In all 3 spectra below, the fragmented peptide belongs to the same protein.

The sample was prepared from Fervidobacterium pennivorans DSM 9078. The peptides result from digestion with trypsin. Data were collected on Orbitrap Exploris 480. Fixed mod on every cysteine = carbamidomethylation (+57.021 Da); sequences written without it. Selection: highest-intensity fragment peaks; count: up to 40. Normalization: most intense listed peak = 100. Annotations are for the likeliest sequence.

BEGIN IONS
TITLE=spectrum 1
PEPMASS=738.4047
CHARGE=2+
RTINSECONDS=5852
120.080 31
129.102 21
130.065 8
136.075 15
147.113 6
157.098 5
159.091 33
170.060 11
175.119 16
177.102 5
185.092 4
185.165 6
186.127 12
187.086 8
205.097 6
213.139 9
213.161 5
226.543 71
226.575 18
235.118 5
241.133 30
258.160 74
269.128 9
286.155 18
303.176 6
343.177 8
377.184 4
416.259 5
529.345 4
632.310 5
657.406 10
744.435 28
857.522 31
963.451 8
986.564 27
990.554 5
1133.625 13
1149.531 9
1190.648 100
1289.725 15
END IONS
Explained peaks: 175.119: y1; 303.176: y2; 416.259: y3; 529.345: y4; 657.406: y5; 744.435: y6; 857.522: y7; 986.564: y8; 1133.625: y9; 1190.648: y10; 1289.725: y11; 286.155: b2; 343.177: b3; 258.160: a2; 129.102: int. VG-CO; 157.098: int. VG; 177.102: int. GF-CO; 205.097: int. GF; 120.080: immonium F; 159.091: immonium W
Candidate: WVGFELSQLIQR (prob. 0.99)

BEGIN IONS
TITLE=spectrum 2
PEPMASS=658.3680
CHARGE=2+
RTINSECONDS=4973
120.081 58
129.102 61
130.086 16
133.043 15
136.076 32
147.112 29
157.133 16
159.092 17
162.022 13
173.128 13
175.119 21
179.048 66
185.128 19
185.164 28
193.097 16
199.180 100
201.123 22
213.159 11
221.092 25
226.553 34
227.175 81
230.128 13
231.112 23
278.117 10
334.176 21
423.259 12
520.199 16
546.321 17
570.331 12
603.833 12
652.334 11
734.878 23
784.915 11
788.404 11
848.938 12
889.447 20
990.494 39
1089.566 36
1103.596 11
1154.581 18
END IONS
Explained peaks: 147.112: y1; 423.259: y3; 570.331: y4; 788.404: y6; 889.447: y7; 990.494: y8; 1089.566: y9; 227.175: b2; 129.102: y1-H2O; 130.086: y1-NH3; 199.180: a2; 173.128: int. VT-CO; 185.164: int. LV-CO; 201.123: int. VT; 213.159: int. LV; 120.081: immonium F; 136.076: immonium Y
Candidate: ILVTTSMFLYK (prob. 0.99)

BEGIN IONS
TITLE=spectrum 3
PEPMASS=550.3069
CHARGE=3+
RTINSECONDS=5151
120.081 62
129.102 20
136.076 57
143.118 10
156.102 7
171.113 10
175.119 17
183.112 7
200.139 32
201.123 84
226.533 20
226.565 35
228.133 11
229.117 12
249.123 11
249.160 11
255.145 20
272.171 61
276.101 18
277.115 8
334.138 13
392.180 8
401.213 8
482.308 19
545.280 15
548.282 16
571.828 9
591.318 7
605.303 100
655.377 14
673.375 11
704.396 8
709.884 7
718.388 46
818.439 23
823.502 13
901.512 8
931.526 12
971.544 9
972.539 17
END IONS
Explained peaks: 175.119: y1; 272.171: y2; 401.213: y3; 548.282: y4; 605.303: y5; 718.388: y6; 228.133: b2; 655.377: b6; 818.439: b7; 931.526: b8; 255.145: y2-NH3; 200.139: a2; 143.118: int. LG-CO; 171.113: int. LG; 201.123: int. ID-CO; 229.117: int. ID; 249.123: int. FE-CO; 277.115: int. FE; 334.138: int. GFE; 120.081: immonium F; 136.076: immonium Y
Candidate: NIDKALYLLGFEPR (prob. 0.99)

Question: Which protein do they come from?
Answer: Reverse gyrase (rgy, H9UDK4).

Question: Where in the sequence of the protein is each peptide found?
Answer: ILVTTSMFLYK (182-192), NIDKALYLLGFEPR (218-231), WVGFELSQLIQR (769-780).

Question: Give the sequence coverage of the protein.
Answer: Sequence coverage: 37/1146 residues, 3%.